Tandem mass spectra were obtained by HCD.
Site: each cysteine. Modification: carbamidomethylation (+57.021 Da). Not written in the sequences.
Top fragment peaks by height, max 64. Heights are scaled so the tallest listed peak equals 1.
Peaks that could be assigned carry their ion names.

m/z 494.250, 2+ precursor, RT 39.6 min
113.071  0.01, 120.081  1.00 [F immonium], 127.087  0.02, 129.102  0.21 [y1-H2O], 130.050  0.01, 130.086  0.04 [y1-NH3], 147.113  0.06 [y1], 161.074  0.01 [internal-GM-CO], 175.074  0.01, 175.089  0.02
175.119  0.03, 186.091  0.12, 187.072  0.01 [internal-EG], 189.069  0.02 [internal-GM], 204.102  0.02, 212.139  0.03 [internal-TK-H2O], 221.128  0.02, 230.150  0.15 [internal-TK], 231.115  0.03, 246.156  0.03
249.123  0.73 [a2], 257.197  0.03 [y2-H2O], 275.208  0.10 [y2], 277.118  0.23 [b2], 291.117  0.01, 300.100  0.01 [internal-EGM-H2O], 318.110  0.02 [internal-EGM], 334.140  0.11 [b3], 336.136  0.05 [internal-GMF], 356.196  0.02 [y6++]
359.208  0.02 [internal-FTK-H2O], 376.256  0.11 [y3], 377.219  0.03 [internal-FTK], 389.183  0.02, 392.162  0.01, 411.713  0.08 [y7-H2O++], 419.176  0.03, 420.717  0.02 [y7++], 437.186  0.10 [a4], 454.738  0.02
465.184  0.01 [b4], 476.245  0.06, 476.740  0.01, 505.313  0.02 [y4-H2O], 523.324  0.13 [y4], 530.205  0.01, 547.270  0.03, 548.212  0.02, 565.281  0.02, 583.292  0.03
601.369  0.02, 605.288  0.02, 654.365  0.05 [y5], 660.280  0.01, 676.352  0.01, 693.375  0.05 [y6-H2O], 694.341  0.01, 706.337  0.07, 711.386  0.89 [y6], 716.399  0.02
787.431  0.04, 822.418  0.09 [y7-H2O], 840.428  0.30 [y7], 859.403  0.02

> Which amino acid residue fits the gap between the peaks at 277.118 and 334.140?
Subtraction gives 57.022, which matches the residue mass of glycine (G) (57.021).

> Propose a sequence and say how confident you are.
FEGMFTKK [90%]

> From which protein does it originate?
E3 SUMO-protein ligase RanBP2 (RANBP2, P49792), residues 1599 to 1606.

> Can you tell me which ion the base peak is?
Ion: F immonium. m/z: 120.081. Corresponds to the immonium ion of phenylalanine.

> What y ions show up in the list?
y1, y2, y3, y4, y5, y6 and y7.

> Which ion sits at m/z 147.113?
What appears at m/z 147.113 is y1, namely the last residue (K), charge 1+.